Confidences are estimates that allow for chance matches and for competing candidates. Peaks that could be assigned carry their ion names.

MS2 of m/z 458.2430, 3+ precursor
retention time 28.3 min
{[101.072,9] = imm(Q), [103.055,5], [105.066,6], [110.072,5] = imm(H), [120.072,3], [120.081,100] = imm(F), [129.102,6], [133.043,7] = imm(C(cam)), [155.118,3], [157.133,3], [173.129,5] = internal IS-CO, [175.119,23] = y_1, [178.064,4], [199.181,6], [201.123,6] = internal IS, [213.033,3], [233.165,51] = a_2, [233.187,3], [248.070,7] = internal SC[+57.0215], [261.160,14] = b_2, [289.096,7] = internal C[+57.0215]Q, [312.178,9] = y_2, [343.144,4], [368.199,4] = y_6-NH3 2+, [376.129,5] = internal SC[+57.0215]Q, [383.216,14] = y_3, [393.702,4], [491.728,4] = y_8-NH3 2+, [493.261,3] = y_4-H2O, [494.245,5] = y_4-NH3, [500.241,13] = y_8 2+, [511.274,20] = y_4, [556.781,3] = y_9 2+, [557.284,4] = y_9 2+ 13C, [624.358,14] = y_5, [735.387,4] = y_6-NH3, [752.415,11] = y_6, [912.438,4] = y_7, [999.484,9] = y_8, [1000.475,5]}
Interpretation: FLISC[+57.0215]QIQAHR (confidence 99%)
Chemical formula: C60H97N19O16S; Precursor mass error: -0.7 ppm; Explained intensity: 87%; Bonds covered: 9 of 10

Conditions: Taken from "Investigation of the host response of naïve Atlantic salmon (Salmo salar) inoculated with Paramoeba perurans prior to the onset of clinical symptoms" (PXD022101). Material from Salmo salar was analysed. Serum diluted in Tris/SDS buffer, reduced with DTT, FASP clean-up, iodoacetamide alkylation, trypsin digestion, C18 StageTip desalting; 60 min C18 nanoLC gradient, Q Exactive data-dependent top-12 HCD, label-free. Conditions of this sample: material: blood serum. The peptides come from proteins digested with trypsin. The fragmentation method was HCD, and the measurements were made on Q Exactive.